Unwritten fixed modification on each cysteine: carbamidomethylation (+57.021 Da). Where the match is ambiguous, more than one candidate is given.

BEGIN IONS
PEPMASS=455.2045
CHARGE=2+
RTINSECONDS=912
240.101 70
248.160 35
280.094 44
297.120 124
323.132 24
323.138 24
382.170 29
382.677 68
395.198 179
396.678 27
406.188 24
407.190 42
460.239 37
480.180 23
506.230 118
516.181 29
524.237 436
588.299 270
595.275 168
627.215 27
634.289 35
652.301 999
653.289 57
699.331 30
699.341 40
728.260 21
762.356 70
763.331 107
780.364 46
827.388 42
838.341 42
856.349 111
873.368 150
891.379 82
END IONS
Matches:
- EQGAEM(+15.99)TK - high
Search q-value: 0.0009; Precursor neutral mass: 908.394 Da; Residues whose order the peaks leave open: T7-K8
Ions assigned: 248.16 = y2 | 395.20 = y3 | 524.24 = y4 | 595.28 = y5 | 652.30 = y6 | 780.36 = y7 | 460.24 = y4-CH4SO | 506.23 = y4-H2O | 588.30 = y6-CH4SO | 634.29 = y6-H2O | 762.36 = y7-H2O | 763.33 = y7-NH3 | 382.17 = y7-NH3(2+) | 240.10 = b2-H2O | 297.12 = b3-H2O

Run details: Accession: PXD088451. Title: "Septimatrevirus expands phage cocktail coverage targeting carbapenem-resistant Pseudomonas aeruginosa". Digestion: trypsin. The peptides were measured on timsTOF HT.